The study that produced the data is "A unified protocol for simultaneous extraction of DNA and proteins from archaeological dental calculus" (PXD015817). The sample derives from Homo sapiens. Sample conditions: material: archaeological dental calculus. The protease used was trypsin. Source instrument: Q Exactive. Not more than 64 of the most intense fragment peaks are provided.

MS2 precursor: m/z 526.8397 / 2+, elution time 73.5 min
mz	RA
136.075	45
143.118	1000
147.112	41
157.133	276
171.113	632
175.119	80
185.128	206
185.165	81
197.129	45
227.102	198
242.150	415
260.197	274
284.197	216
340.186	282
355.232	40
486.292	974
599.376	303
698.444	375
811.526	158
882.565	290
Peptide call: LAGIPVLLEK - 90%
Modifications: none | Molecular formula: C50H89N11O13 | Monoisotopic mass: 1051.6641 Da | Precursor error: +0.7 ppm | Bonds covered: 4 of 9
Ions assigned: 242.150 = b3+, 698.444 = y6+, 157.133 = a2+, 185.128 = b2+, 811.526 = y7+, 147.112 = y1+, 355.232 = b4+